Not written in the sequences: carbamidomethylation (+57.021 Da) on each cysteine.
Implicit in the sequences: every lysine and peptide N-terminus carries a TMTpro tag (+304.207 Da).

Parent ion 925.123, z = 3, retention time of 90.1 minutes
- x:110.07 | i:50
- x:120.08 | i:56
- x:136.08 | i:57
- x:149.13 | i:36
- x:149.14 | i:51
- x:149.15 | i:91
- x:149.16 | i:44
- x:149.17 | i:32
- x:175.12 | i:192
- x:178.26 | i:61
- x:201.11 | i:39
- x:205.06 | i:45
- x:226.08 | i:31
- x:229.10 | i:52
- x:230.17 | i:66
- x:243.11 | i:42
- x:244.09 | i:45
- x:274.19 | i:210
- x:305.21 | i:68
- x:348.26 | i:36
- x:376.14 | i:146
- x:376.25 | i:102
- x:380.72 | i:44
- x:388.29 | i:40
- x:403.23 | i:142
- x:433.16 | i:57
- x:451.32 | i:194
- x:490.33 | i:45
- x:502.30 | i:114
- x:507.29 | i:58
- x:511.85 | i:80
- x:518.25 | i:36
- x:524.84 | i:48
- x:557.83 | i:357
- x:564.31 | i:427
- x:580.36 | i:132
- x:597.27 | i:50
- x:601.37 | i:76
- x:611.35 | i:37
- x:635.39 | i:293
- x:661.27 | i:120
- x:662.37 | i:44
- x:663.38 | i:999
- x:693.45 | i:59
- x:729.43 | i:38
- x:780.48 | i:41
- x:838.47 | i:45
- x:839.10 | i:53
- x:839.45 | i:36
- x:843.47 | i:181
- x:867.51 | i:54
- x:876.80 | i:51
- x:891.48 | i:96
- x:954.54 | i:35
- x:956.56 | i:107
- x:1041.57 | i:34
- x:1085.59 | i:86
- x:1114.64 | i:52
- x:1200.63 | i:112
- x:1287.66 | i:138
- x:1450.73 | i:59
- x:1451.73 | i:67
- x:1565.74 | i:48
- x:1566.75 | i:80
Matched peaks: 663.38 b(4), 564.31 b(3), 635.39 a(4), 274.19 y(2), 175.12 y(1), 843.47 y(7), 376.14 PMM(+15.99) internal, 403.23 y(3), 1287.66 y(11), 661.27 PMM(+15.99)GLD internal, 502.30 y(4), 1200.63 y(10), 956.56 y(8), 376.25 b(1), 891.48 b(6), 1085.59 y(9), 1566.75 y(13) isotope, 601.37 y(5), 305.21 whole tag, 1451.73 y(12) isotope, 1450.73 y(12), 507.29 b(2), 136.08 Imm-Y, 433.16 PMM(+15.99)G internal, 229.10 PM internal, 1565.74 y(13), 205.06 M(+15.99)G internal, 243.11 NQ internal, 201.11 PM-28 internal, 729.43 y(6), 348.26 a(1)
Best hit: AMGVPMM(+15.99)GLDYSDEINQVVEVR
Reliability: 95%
Elemental formula: C112[13C]7H194N28[15N]2O39S3 | Calculated mass: 2772.3457 Da | Share of listed intensity explained: 67% | Protein: Pregnancy zone protein (Pzp, Q61838) | Location: 719-740 | Taxon: Mus musculus | Order not shown by the fragments: P5-M6, M7-L9

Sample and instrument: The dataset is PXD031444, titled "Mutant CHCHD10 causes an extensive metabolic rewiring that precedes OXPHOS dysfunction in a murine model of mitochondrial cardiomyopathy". The sample comes from Mus musculus. Sample conditions: material: heart. Digested with trypsin. Instrument and fragmentation method: Orbitrap Fusion Lumos, HCD.